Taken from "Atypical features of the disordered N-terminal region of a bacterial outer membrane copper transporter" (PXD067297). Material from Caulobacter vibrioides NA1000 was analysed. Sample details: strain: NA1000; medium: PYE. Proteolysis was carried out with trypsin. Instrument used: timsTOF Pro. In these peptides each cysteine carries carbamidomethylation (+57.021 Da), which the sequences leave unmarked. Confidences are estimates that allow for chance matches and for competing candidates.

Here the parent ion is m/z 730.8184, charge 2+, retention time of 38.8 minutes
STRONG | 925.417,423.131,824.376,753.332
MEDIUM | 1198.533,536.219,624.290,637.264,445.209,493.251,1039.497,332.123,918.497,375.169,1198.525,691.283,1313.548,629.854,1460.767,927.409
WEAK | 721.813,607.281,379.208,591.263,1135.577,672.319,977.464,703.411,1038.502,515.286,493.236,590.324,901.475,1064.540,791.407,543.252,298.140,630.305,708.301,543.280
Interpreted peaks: y8 925.417, b3 423.131, y7 824.376, y6 753.332, y10 1198.533, b4 536.219, y5 624.290, b5 637.264, y4 493.251, CLT internal 375.169, y11 1313.548, p-H2O²⁺ 721.813, y3 379.208, y9 1038.502, b6 708.301
Possible sequences:
- FDCLTAEMNGFR	high
PTMs: only the fixed ones | Intensity explained: 64% | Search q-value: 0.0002